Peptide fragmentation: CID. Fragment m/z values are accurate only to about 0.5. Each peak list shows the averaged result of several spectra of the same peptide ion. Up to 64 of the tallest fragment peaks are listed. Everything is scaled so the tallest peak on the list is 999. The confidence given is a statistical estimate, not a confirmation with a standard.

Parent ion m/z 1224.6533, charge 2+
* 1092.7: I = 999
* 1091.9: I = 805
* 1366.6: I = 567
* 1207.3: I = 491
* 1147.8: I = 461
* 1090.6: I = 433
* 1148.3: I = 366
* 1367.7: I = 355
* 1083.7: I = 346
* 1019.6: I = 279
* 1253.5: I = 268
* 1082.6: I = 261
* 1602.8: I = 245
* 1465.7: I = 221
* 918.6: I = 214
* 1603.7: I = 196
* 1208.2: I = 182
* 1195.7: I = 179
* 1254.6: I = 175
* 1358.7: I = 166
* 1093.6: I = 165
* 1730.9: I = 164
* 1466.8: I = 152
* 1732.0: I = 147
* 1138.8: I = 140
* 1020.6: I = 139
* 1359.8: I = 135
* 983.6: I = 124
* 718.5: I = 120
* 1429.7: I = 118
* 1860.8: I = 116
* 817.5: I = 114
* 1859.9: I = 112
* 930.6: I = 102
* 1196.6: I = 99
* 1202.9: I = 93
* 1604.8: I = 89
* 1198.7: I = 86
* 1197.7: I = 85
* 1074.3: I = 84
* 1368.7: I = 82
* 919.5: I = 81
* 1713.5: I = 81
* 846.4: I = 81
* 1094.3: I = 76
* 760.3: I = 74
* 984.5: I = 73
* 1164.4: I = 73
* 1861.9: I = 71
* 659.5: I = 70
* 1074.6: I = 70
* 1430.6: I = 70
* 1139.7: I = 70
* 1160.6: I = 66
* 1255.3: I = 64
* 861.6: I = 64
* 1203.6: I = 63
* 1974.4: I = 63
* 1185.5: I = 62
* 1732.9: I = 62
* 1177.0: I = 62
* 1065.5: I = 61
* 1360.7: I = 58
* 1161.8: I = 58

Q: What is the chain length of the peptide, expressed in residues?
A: Peptide length = 22 residues.

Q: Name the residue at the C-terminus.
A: Residue: arginine (R).

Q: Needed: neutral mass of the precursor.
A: With 1.00728 as the proton mass, (m/z − 1.00728) × 2 = 2447.292 Da.

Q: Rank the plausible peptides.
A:
  HQPLLEQHVLYATGTTGNLISR (confidence 99%)

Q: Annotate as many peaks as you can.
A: 1091.9 is y20 2+, 1366.6 is y13, 1090.6 is y11, 1367.7 is y13 iso1, 1019.6 is y10, 1253.5 is y12, 1082.6 is b9, 1602.8 is y15, 1465.7 is y14, 918.6 is y9, 1603.7 is y15 iso1, 1195.7 is b10, 1254.6 is y12 iso1, 1358.7 is b11, 1730.9 is y16, 1466.8 is y14 iso1, 1732.0 is y16 iso1, 1020.6 is y10 iso1, 1359.8 is b11 iso1, 983.6 is b8, 718.5 is b6, 1429.7 is b12, 1860.8 is y17 iso1, 1859.9 is y17, 930.6 is y17 2+, 1196.6 is b10 iso1, 919.5 is y9 iso1, 846.4 is b7, 1094.3 is b20 2+, 760.3 is y7, 984.5 is b8 iso1, 659.5 is y6, 1430.6 is b12 iso1, 861.6 is y8, 1065.5 is b9-NH3